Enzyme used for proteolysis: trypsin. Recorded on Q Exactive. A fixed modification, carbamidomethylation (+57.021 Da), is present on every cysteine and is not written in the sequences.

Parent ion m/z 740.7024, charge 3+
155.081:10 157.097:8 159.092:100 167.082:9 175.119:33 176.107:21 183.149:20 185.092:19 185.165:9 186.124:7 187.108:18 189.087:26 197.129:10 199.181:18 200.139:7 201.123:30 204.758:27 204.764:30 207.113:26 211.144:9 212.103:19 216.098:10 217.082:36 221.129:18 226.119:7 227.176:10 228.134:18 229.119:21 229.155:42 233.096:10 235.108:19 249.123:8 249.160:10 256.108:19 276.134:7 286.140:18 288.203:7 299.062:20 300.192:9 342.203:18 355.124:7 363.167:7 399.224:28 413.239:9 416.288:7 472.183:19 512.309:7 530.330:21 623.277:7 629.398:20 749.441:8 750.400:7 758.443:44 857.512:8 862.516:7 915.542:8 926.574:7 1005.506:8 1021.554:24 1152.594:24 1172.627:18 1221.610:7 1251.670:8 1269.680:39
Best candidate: SEWSVSFQPSGGNVEVNGVLK (high)
Formula: C98H150N26O33 | Calculated mass: 2219.0859 Da | Precursor mass error: -0.2 ppm | Order not shown by the fragments: S1-E2, W3-Q8, S10-N13, G18-K21
Fragment ions:
imm. W	159.092
y7	758.443
y13	1269.680
b2	217.082
a2	189.087
y5	530.330
y6	629.398
b4-H2O	472.183
y12	1172.627
y13-H2O	1251.670
y8	857.512
internal-SFQ	363.167
y4	416.288